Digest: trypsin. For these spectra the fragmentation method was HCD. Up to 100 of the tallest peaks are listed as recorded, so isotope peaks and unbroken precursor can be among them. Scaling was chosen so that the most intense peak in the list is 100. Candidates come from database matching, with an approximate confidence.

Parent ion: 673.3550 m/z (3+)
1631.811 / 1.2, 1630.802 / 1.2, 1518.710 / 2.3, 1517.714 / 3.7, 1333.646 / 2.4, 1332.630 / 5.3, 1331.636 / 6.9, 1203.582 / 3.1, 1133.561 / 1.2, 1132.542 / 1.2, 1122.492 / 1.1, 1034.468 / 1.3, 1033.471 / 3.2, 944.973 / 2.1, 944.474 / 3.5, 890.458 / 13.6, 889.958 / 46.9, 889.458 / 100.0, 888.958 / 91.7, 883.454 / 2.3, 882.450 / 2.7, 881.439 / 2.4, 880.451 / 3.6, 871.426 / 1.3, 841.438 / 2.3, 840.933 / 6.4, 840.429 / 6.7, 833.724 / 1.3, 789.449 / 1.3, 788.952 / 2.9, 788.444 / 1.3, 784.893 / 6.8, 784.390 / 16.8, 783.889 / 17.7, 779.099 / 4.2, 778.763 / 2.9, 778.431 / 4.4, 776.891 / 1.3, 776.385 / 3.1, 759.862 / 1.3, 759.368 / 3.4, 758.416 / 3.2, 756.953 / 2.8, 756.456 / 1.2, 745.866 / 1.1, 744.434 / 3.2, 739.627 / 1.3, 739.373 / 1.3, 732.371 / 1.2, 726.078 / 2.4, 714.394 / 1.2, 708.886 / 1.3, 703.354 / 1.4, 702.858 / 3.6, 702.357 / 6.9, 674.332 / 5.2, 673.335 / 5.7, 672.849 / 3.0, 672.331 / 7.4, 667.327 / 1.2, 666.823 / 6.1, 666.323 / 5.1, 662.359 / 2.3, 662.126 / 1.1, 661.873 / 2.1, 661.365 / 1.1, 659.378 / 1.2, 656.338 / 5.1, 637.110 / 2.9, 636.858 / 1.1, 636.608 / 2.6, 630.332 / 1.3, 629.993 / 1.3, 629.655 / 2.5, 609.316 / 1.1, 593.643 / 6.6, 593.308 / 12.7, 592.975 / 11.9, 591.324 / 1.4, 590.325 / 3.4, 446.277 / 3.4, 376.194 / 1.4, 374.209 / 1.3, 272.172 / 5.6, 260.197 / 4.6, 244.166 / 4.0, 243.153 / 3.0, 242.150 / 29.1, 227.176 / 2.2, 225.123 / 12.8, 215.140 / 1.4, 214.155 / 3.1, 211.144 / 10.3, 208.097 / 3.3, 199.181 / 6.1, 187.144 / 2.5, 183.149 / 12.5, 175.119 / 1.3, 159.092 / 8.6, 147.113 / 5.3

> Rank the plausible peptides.
LQPIYWSRDDVAQWLK
Estimated probability: 99%
Close rivals: none close

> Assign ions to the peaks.
889.458 y14^2+ 13C; 888.958 y14^2+; 889.958 y14^2+ 13C2; 242.150 b2; 783.889 y12^2+; 784.390 y12^2+ 13C; 890.458 y14^2+ 13C3; 225.123 b2-NH3; 593.308 y14^3+ 13C; 183.149 int. PI-CO; 592.975 y14^3+; 211.144 int. PI; 159.092 imm W; 702.357 y11^2+; 784.893 y12^2+ 13C2; 840.429 y13^2+; 593.643 y14^3+ 13C2; 840.933 y13^2+ 13C; 147.113 y1; 260.197 y2; 702.858 y11^2+ 13C; 880.451 y14-NH3^2+; 944.474 y15-NH3^2+; 446.277 y3; 744.434 y6; 214.155 a2; 243.153 b2 13C; 841.438 y13^2+ 13C2; 944.973 y15-NH3^2+ 13C; 703.354 y11^2+ 13C2; 374.209 int. PIY; 871.426 b7-NH3; 609.316 y10^2+